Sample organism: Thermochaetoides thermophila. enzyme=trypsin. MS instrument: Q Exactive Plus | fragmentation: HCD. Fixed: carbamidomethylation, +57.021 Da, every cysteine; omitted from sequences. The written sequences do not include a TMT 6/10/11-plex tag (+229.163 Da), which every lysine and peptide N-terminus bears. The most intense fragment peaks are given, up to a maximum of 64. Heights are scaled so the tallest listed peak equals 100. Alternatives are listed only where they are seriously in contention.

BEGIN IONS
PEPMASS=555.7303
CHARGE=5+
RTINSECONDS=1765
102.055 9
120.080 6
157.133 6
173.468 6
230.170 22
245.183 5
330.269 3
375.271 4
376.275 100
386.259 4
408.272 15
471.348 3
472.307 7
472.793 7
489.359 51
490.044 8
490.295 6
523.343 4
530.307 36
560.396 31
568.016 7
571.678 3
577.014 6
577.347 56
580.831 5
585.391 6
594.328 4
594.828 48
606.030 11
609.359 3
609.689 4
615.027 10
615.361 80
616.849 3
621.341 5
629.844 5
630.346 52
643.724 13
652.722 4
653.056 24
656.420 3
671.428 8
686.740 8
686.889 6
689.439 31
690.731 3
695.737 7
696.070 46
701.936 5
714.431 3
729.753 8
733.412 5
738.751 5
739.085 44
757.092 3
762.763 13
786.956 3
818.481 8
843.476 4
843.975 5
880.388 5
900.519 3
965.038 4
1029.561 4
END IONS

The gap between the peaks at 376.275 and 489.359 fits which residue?
The observed gap, 113.084, agrees with the residue mass of leucine or isoleucine (L/I), 113.084.

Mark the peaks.
y1 376.275, y2 489.359, y2^2+ 245.183, y3 560.396, y4 689.439, y5 818.481, y8^2+ 701.936, b3^2+ 408.272, b4^2+ 472.793, b5^2+ 530.307, b6^2+ 594.828, b7^2+ 630.346, b8^2+ 686.889, b9^3+ 577.347, b10^3+ 615.361, b11^3+ 653.056, b12^3+ 696.070, b13^3+ 739.085, b14^3+ 762.763, y2-18 471.348, y4-18 671.428, y14-17^2+ 1029.561, b7-18^2+ 621.341, int. KN 472.307, int. LKN 585.391, int. KNLE 714.431, Imm-E 102.055, intact tag 230.170

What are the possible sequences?
LKDEDEALKNLEEAIK (99%)

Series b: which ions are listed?
b3, b4, b5, b6, b7, b8, b9, b10, b11, b12, b13 and b14.

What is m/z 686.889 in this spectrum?
m/z 686.889, ion b8^2+, the first 8 residues (LKDEDEAL), charge 2+.

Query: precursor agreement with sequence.
A theoretical m/z of 555.7322 puts the error at -3.5 ppm.